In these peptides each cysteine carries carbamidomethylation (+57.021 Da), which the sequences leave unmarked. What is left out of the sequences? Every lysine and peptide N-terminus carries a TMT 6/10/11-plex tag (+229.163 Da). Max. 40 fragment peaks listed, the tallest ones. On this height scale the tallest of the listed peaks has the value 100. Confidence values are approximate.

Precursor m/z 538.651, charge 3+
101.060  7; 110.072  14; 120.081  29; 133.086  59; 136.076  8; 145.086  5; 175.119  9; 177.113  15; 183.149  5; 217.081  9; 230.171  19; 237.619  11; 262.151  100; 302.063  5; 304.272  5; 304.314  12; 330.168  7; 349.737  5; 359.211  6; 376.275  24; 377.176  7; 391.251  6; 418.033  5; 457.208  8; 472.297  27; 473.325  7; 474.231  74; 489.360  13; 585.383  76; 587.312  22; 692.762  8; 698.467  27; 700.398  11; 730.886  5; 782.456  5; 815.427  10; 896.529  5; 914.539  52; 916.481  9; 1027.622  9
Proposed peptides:
  ELLITDLLPDSR - secure
Modifications: only the fixed ones | Molecular formula: C69[13C]4H125N16[15N]O23 | Theoretical neutral mass: 1612.9239 Da | Explained intensity: 67% | Organism: Rattus norvegicus | Measured neutral mass: 1612.931 Da | Order taken from the database: none
Identified fragments: y1 (175.119); int. TD (217.081); whole tag (230.171); y4 2+ (237.619); y2 (262.151); int. ITD (330.168); b1 (359.211); y3 (377.176); y4-NH3 (457.208); b2 (472.297); y4 (474.231); b3 (585.383); y5 (587.312); b4 (698.467); y6 (700.398); y7 (815.427); b6-H2O (896.529); b6 (914.539); y8 (916.481); b7 (1027.622)

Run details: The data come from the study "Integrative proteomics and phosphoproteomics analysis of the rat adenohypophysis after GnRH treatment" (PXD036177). Sample: Rattus norvegicus. Experimental condition: material: adenohypophysis; multiplexed conditions: negative control and GnRH (gonadorelin) treated. The protease used was trypsin. Peptides were fragmented with HCD and the spectra were recorded on Q Exactive HF.